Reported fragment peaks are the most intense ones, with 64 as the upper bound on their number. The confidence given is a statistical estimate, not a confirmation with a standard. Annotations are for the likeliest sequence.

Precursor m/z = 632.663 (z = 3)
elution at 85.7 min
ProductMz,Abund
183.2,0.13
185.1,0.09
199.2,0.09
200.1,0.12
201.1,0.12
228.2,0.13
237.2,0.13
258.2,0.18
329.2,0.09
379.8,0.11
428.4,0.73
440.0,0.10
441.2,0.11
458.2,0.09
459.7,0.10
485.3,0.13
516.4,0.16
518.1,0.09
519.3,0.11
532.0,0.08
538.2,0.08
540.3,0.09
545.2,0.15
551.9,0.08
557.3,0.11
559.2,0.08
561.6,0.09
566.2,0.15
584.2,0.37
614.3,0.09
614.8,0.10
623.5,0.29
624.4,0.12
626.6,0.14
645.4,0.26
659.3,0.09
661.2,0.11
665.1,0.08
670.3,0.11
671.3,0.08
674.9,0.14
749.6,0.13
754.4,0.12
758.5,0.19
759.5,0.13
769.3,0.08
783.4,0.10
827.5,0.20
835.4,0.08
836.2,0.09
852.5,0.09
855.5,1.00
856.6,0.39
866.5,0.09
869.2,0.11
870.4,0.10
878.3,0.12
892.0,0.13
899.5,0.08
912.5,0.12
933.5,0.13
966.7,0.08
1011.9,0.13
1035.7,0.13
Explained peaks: 516.4 -> y4 | 645.4 -> y5 +E | 758.5 -> y6 +L | 855.5 -> y7 +P | 428.4 -> y7^2+ | 557.3 -> y9^2+ +EE | 892.0 -> y15^2+ | 228.2 -> b2 +LN | 485.3 -> b4 +EQ | 584.2 -> b5 +V | 783.4 -> b7 +AQ | 912.5 -> b8 +E | 626.6 -> b11^2+ +EPL | 329.2 -> a3 | 856.6 -> y7 13C
Peptide candidates:
1. LNEQVAQEEPLEDLLR	99%
Chemical formula: C81H134N22O30
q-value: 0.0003
Protein: Protein RRP5 homolog (Pdcd11, Q6NS46)
Protein positions: 123-138
Species: Mus musculus
Neutral mass: 1894.967 Da
Order not fixed by the main ion series: E3-Q4, A6-Q7, D13-R16

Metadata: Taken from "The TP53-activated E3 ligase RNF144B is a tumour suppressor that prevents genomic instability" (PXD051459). The biological source of the sample is Mus musculus. Conditions of this sample: material: oncogene-expressing (E1A, HRas G12V) mouse embryonic fibroblasts; genotype: control shRNA (Renilla); medium: DMEM with 10% FBS. The digesting enzyme was trypsin. MS instrument: Orbitrap Eclipse | fragmentation: HCD. Fragments were measured at unit resolution, so match them within 0.5 m/z.